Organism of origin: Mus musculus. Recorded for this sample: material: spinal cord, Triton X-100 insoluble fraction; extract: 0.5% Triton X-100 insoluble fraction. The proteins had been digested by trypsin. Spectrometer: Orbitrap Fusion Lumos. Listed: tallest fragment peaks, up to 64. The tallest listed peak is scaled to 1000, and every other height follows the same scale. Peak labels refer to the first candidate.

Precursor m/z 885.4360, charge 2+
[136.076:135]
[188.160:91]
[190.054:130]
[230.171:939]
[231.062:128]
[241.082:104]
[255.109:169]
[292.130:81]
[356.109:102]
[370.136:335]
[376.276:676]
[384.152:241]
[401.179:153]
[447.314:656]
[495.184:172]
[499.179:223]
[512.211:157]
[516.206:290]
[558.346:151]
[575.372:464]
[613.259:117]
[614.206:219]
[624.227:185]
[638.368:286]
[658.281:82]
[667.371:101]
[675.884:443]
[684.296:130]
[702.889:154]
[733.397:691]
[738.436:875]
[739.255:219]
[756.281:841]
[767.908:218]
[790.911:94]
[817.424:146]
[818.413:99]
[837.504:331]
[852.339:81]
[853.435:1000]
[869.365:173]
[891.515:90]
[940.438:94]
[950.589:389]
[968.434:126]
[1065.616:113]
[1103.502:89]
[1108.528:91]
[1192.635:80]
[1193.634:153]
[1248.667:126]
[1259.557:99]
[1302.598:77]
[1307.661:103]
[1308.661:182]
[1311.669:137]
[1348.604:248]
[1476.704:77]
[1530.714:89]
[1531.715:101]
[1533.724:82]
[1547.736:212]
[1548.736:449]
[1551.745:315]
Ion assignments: 376.276: y1; 447.314: y2; 575.372: y3; 738.436: y4; 837.504: y5; 950.589: y6; 1065.616: y7; 675.884: y9 2+; 733.397: y10 2+; 790.911: y11 2+; 190.054: b1; 558.346: y3-NH3; 667.371: y9-NH3 2+; 241.082: b2-CH4SO; 356.109: b3-CH4SO; 512.211: b4-CH4SO; 756.281: b6-CH4SO; 869.365: b7-CH4SO; 968.434: b8-CH4SO; 1259.557: b10-CH4SO; 853.435: prec-CH4SO 2+; 401.179: int(DRE); 516.206: int(DDRE); 136.076: immonium Y; 230.171: intact tag
Sequence: [Acetyl]-M[Oxidation]DDREDLVYQAK[TMT6plex] (firm)
Modifications: acetylation on the N-terminus, oxidation on M1 and a TMT 6/10/11-plex tag on K12
Explained intensity: 60%
Backbone bonds with an ion: 10 of 11
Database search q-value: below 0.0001